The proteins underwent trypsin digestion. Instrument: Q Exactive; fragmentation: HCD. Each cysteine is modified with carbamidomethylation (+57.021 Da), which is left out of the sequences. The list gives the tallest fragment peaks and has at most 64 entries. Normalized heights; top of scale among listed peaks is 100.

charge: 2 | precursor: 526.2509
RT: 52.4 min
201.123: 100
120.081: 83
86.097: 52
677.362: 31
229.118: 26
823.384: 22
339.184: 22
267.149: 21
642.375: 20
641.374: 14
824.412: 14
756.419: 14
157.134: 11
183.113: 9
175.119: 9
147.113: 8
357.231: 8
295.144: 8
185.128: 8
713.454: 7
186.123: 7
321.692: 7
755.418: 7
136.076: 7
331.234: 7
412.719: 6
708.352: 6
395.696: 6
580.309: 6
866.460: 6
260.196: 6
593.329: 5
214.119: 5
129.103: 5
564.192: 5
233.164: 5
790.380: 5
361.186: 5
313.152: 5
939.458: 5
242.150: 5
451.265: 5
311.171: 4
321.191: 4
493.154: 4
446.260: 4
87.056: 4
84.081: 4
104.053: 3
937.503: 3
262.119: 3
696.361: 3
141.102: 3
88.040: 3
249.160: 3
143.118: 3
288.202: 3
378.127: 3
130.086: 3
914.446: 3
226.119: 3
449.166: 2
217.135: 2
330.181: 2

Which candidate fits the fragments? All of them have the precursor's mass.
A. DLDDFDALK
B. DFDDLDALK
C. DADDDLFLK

Choose A, DLDDFDALK. Matched b and y ions per candidate: 8 for A, 6 for B and 2 for C.

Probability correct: 99%
Peak annotations:
m/z 201.123: a2
m/z 120.081: imm(F)
m/z 86.097: imm(L/I)
m/z 229.118: b2
m/z 823.384: y7
m/z 157.134: int. AL-CO
m/z 147.113: y1
m/z 185.128: int. AL
m/z 331.234: y3
m/z 708.352: y6
m/z 260.196: y2
m/z 593.329: y5
m/z 129.103: y1-H2O
m/z 493.154: int. DDFD
m/z 446.260: y4
m/z 84.081: imm(K-NH3)
m/z 88.040: a1
m/z 378.127: int. DDF
m/z 130.086: y1-NH3
m/z 449.166: int. DFDA